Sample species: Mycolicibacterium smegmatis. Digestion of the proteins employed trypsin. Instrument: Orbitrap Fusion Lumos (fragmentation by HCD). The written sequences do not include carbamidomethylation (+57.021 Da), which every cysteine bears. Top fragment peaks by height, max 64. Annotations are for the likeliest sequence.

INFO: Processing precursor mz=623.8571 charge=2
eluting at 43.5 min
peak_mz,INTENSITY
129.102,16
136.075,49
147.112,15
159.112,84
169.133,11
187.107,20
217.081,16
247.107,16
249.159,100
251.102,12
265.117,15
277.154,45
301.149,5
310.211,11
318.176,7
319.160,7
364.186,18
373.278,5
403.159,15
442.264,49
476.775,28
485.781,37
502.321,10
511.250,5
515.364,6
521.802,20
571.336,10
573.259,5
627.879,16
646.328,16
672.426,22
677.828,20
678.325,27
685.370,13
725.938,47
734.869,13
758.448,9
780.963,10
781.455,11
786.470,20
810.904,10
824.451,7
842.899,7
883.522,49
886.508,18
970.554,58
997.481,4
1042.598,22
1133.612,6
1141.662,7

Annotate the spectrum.
147.112 [y1], 373.278 [y3], 502.321 [y4], 672.426 [y6], 786.470 [y7], 883.522 [y8], 442.264 [y8^2], 970.554 [y9], 485.781 [y9^2], 1133.612 [y10], 277.154 [b2], 364.186 [b3], 129.102 [y1-H2O], 476.775 [y9-H2O^2], 249.159 [a2], 251.102 [YS internal], 511.250 [PNGIE internal], 136.075 [imm Y]

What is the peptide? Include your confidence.
- LYSPNGIELIK, probability 99%

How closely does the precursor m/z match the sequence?
Calculation gives m/z 623.8557, hence an error of +2.2 ppm.